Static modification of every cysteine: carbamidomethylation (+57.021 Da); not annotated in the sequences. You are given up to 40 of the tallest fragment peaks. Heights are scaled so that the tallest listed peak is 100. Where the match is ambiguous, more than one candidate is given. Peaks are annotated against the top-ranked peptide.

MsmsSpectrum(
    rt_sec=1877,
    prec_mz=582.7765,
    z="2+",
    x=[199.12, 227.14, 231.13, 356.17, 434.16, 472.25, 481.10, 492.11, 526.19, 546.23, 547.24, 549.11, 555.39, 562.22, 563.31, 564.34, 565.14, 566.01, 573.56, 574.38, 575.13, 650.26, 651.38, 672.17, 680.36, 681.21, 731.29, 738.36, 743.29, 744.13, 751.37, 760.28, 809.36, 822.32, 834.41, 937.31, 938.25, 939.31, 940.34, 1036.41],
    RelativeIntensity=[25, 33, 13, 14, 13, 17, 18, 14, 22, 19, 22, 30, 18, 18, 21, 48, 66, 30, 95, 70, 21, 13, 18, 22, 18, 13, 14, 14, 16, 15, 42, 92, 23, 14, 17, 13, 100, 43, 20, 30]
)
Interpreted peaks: y4 (434.16); y5 (549.11); y6 (680.36); y7 (809.36); y8 (938.25); y9++ (526.19); b2 (227.14); b3 (356.17); b6 (731.29); a2 (199.12); parent-H2O++ (573.56); y8 isotope (939.31)
First choice: ILEEMDSAEK (0.99)
Molecular formula: C48H81N11O20S; Calculated mass: 1163.5380 Da; Precursor error: +0.4 ppm; Matched intensity: 37%; Bond coverage: 6 of 9; Precursor neutral mass: 1163.538 Da; Order not fixed by the main ion series: S7-K10

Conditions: Digestion protease: trypsin. Dissociation method: CID. Fragments were measured at unit resolution, so match them within 0.5 m/z.